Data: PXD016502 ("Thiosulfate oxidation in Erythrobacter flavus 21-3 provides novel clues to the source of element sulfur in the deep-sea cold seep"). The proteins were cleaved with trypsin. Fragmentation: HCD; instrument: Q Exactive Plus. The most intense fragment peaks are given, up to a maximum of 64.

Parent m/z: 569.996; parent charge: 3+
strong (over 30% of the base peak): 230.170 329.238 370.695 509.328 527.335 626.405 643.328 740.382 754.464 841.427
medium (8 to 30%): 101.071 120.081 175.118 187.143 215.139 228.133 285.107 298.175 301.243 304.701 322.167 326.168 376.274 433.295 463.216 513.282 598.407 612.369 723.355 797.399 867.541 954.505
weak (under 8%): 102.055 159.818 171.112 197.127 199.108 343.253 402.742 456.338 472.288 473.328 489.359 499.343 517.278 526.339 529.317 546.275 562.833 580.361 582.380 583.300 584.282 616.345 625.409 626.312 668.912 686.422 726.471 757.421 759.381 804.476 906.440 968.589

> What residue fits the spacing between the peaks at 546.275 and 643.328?
The gap equals 97.053 and corresponds to proline (P), which has a residue mass of 97.053.

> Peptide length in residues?
13 residues in total.

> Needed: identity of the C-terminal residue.
Residue: arginine (R).

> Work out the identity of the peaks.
{"immonium Q": 101.071, "internal PT-CO": 171.112, "y(1)": 175.118, "internal IT-CO": 187.143, "internal IT-H2O": 197.127, "internal PT": 199.108, "internal IT": 215.139, "internal VQ": 228.133, "cleaved tag": 230.170, "internal PTV": 298.175, "a(1)": 301.243, "y(5)^2+": 322.167, "b(1)": 329.238, "y(6)^2+": 370.695, "a(3)": 499.343, "b(3)-H2O": 509.328, "b(3)": 527.335, "y(4)": 546.275, "a(4)": 598.407, "y(5)-NH3": 626.312, "b(4)": 626.405, "y(5)": 643.328, "y(6)-NH3": 723.355, "a(5)": 726.471, "y(6)": 740.382, "b(5)": 754.464, "y(7)": 841.427, "b(6)": 867.541, "y(8)": 954.505, "b(7)": 968.589}

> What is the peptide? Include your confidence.
[+229.1629]-VPTVQITPPQGWR
How sure: 99%